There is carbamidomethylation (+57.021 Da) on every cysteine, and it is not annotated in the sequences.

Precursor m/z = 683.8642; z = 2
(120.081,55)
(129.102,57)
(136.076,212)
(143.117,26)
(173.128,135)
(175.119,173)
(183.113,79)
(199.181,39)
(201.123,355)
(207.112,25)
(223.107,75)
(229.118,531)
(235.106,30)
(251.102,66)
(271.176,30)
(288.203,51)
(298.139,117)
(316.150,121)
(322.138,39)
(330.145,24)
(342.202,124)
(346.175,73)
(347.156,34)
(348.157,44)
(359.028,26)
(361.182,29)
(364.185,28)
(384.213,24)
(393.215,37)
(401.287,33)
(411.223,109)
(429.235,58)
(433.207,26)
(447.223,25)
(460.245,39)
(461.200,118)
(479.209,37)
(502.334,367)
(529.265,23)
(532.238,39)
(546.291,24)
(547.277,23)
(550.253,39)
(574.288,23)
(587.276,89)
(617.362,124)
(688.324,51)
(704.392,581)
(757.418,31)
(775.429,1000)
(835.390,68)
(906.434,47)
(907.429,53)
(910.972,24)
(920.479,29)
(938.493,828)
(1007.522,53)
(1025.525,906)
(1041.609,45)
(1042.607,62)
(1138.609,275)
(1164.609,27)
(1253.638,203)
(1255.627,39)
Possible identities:
1. IDLSYASDTLIR (99%)
Elemental formula: C60H99N15O21
Calculated mass: 1365.7140 Da
Precursor mass error: -0.1 ppm
Share of listed intensity explained: 82%
Bonds covered: 11 of 11
Source protein: Dipeptidase 3 (DPEP3, Q9H4B8)
Organism: Homo sapiens
Order not fixed by the main ion series: none
Explained peaks: 136.076 immonium Y; 175.119 y1; 201.123 a2; 207.112 internal YA-CO; 223.107 internal SY-CO; 229.118 b2; 235.106 internal YA; 251.102 internal SY; 271.176 y2-NH3; 288.203 y2; 298.139 internal DLS-H2O; 316.150 internal DLS; 322.138 internal SYA; 342.202 b3; 346.175 internal LSY-H2O; 364.185 internal LSY; 401.287 y3; 411.223 b4-H2O; 429.235 b4; 502.334 y4; 574.288 b5-H2O; 617.362 y5; 704.392 y6; 757.418 y7-H2O; 775.429 y7; 920.479 y8-H2O; 938.493 y8; 1007.522 y9-H2O; 1025.525 y9; 1138.609 y10; 1253.638 y11

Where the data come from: Taxon: Homo sapiens. Peptides were fragmented with HCD.